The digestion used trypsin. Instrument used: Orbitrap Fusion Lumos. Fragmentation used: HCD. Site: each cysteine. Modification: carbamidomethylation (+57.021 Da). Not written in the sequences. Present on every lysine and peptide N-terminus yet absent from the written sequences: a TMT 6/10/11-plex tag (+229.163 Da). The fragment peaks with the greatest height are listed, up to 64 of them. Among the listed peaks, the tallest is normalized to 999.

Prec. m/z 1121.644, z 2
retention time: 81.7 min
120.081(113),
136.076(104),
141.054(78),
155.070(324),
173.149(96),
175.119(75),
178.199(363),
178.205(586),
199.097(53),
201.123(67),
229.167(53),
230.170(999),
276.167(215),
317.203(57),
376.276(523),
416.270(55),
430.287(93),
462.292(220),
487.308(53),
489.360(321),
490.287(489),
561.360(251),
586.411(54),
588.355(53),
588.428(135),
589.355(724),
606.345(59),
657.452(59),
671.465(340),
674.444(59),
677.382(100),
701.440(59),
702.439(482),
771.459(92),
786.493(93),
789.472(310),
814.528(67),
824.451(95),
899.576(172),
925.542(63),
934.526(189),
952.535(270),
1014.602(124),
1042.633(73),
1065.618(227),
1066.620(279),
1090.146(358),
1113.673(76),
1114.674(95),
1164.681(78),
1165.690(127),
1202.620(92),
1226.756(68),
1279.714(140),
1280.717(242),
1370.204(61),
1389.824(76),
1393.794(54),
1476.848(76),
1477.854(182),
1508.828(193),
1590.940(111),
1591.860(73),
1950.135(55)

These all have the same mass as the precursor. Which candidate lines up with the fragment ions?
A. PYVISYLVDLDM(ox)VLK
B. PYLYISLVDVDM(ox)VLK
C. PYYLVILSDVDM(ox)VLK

It's A: PYVISYLVDLDM(ox)VLK. Matched b and y ions per candidate: 11 for A, 5 for B and 5 for C.

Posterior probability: 99%
Peak labels:
y1 376.276
y2 489.360
y3 588.428
b2 490.287
b3 589.355
b4 702.439
b5 789.472
b6 952.535
b7 1065.618
b8 1164.681
b9 1279.714
y4-CH4SO 671.465
y5-CH4SO 786.493
y6-CH4SO 899.576
y7-CH4SO 1014.602
y8-CH4SO 1113.673
y9-CH4SO 1226.756
y10-CH4SO 1389.824
y11-CH4SO 1476.848
b5-H2O 771.459
b6-H2O 934.526
a2 462.292
a3 561.360
a4 674.444
immonium Y 136.076
tag ion 230.170
b7+i 1066.620
y8-CH4SO+i 1114.674